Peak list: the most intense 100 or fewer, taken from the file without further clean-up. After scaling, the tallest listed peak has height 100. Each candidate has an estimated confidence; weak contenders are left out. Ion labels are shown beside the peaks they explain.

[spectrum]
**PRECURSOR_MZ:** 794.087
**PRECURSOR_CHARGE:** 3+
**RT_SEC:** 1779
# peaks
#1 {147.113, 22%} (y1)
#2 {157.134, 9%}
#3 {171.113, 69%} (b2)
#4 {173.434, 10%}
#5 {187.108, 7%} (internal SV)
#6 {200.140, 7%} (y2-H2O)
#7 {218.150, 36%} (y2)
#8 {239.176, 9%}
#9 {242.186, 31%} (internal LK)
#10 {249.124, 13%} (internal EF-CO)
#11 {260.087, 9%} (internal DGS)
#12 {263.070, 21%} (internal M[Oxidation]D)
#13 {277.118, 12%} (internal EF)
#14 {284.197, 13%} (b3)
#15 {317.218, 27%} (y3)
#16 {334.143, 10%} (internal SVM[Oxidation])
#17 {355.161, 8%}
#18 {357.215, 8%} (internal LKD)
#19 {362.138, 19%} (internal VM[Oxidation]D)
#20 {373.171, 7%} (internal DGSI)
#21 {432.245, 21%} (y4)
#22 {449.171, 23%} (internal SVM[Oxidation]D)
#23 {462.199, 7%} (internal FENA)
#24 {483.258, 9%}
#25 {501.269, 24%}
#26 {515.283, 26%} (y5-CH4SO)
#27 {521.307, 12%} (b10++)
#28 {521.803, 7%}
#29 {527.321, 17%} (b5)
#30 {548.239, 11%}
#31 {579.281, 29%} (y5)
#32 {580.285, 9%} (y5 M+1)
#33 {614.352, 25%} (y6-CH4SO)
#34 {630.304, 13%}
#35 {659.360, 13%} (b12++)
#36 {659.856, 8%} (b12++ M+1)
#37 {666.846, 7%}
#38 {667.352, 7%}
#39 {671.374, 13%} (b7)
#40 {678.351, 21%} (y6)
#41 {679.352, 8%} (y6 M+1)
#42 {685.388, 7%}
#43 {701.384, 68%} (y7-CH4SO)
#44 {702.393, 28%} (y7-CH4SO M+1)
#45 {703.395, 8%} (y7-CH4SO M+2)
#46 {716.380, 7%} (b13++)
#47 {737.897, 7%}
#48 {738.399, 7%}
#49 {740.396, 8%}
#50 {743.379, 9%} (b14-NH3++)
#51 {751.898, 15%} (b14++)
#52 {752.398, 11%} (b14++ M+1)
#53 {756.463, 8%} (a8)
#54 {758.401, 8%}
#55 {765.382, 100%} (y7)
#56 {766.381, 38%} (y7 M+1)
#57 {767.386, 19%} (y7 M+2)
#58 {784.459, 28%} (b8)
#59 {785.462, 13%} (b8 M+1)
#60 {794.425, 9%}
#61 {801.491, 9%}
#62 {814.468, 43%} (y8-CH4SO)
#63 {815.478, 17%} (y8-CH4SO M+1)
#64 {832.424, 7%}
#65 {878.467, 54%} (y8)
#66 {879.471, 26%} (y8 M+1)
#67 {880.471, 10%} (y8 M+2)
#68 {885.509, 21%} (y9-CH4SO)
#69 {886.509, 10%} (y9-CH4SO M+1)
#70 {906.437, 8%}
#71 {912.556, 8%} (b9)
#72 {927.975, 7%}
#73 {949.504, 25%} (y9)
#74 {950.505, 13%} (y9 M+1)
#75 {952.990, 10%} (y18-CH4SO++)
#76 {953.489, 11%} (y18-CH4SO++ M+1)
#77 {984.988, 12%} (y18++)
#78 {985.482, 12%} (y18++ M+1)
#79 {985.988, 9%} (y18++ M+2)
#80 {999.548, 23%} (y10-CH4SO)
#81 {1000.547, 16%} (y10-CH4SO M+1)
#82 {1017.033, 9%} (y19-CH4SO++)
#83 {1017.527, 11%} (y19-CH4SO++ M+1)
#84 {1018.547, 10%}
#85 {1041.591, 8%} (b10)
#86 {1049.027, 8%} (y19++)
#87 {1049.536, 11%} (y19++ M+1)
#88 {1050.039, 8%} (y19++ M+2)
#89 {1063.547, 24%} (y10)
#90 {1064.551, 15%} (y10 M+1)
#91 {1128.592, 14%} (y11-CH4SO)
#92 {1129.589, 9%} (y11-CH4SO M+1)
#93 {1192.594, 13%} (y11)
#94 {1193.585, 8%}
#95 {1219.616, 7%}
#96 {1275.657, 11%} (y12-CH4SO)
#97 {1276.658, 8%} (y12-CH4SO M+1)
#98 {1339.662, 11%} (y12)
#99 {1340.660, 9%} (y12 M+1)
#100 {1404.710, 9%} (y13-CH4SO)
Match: VALKDGSIKEFENAISVM[Oxidation]DVAK
Match probability: 0.99
Elemental formula: C104H174N26O35S; Monoisotopic mass: 2379.2356 Da; Share of listed intensity explained: 86%; Cleavages seen: 19 of 21; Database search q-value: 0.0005; Protein: Threonine--tRNA ligase (thrS, Q189B8); Organism: Clostridioides difficile; Residues whose order the peaks leave open: V1-A2, G6-S7

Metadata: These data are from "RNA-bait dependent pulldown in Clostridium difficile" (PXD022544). The sample material stems from Clostridioides difficile 630. Enzyme used for proteolysis: trypsin. Spectra were acquired by HCD fragmentation; the instrument was Orbitrap Fusion.